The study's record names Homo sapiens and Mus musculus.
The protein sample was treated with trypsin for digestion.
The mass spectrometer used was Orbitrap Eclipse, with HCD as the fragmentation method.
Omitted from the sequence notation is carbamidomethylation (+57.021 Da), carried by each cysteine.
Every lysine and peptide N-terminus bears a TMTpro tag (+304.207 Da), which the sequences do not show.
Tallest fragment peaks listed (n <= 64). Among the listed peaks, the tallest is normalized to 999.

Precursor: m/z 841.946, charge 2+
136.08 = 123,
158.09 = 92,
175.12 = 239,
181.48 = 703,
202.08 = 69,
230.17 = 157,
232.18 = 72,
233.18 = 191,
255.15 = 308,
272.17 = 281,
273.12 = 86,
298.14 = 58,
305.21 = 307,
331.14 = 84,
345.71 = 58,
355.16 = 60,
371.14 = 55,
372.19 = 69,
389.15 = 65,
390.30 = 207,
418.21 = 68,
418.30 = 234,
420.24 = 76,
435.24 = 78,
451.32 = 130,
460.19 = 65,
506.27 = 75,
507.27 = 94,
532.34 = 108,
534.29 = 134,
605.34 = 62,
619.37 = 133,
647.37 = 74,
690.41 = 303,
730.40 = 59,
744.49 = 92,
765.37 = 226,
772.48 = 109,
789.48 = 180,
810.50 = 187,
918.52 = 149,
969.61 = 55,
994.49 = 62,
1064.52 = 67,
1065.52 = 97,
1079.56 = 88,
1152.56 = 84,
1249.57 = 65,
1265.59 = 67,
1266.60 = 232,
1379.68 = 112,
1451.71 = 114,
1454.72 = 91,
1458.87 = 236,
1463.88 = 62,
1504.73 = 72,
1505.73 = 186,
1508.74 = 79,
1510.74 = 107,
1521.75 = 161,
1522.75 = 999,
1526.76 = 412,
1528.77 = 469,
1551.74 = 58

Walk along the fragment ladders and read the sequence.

Taking the precursor at m/z 841.946 with its charge of 2+, we get a neutral mass of 1681.877 Da.

y series (read from the C-terminus; start 19.018, water plus a proton):
y1 175.12: +156.10 = R
y2 272.17: +97.05 = P
y3 435.24: +163.07 = Y
y4 506.27: +71.03 = A
y5 605.34: +99.07 = V
y6 765.37: +160.03 = C(+57.02)
y 1064.52: +299.15 = a gap consistent with L/I + W
y 1265.59: +201.07 = a gap consistent with N + S
From the last y ion to the whole peptide (MH+): 417.29 = L/I with the terminal +304.21

b series from the N-terminal end, starting value H+ (1.007):
b1 418.30: +417.29 = L/I with the terminal +304.21
b2 532.34: +114.04 = N
b3 619.37: +87.03 = S
b4 690.41: +71.04 = A
b5 789.48: +99.07 = V
b6 918.52: +129.04 = E

For the matched peptide, LNSAVECVAYPR, the calculated mass is 1681.878 Da. The ladders do not distinguish L from I.

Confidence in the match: confident, 99%
Peak identities: 136.08 -> imm(Y), 158.09 -> y(1)-NH3, 175.12 -> y(1), 255.15 -> y(2)-NH3, 272.17 -> y(2), 273.12 -> int. NSA, 305.21 -> tag ion, 331.14 -> int. CVA, 371.14 -> int. VEC-H2O, 372.19 -> int. NSAV, 389.15 -> int. VEC, 390.30 -> a(1), 418.21 -> y(3)-NH3, 418.30 -> b(1), 435.24 -> y(3), 460.19 -> int. AVEC, 506.27 -> y(4), 532.34 -> b(2), 605.34 -> y(5), 619.37 -> b(3), 690.41 -> b(4), 765.37 -> y(6), 789.48 -> b(5), 918.52 -> b(6), 1064.52 -> y(9), 1265.59 -> y(11)